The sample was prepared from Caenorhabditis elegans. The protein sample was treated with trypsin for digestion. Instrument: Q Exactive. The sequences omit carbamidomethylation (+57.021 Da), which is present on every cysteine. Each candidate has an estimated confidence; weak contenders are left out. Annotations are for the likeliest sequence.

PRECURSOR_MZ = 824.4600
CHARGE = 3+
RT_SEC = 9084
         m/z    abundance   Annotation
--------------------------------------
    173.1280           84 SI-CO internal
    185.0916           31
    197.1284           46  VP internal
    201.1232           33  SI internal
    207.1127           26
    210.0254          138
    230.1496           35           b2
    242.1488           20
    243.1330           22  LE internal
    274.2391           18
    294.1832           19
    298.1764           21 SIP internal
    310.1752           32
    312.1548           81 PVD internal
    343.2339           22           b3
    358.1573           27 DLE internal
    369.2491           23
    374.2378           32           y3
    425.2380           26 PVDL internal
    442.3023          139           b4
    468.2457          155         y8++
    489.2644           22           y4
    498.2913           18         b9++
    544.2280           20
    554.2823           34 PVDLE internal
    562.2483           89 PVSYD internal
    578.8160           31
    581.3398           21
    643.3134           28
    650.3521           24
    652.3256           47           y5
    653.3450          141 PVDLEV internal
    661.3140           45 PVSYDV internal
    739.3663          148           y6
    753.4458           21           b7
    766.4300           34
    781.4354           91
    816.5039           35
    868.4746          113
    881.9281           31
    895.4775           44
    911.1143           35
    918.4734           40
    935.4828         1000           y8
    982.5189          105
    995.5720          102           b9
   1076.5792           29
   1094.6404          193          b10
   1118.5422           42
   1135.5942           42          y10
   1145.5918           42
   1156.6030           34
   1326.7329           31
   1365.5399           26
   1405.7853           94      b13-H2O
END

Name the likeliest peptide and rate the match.
1. TKLVPVDLEVIESIPVSYDVQK (0.99)

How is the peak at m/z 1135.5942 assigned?
Peak m/z 1135.5942 -> y10: the last 10 residues (SIPVSYDVQK), charge 1+.